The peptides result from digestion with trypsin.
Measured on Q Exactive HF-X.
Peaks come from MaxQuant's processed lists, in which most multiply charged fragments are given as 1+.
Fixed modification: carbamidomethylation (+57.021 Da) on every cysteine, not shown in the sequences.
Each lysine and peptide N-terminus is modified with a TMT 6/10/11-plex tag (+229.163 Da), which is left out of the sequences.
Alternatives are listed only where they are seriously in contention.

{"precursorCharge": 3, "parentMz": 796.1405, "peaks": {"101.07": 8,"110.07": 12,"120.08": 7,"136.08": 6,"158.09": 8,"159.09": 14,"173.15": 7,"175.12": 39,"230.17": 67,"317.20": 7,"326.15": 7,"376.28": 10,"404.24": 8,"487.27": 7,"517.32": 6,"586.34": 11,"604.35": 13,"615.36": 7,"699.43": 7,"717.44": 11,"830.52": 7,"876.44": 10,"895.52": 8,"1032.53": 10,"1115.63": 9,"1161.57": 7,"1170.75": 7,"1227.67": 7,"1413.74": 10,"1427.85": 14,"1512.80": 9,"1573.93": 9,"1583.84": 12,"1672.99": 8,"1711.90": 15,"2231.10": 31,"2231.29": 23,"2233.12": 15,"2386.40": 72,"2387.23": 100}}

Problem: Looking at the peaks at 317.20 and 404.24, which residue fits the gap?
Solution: That is a gap of 87.04, so it matches serine (S) (residue mass 87.03).

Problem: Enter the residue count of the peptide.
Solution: Length: 17 residues.

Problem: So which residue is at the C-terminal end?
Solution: R, arginine.

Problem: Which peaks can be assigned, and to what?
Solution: 175.12 = y1 +R, 615.36 = y5, 1170.75 = y8 +KVV, 1427.85 = y10 +QE, 317.20 = b1 +S, 404.24 = b2 +S, 517.32 = b3 +I, 604.35 = b4 +S, 717.44 = b5 +I, 830.52 = b6 +L, 1573.93 = b10, 1672.99 = b11 +V, 158.09 = y1-NH3, 586.34 = b4-H2O, 699.43 = b5-H2O, 2386.40 = precursor, 101.07 = Imm-Q, 230.17 = whole tag

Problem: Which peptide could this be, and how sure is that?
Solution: SSISILEQEKVVAQQIR
Estimated confidence: firm, 99%
Could also be: nothing close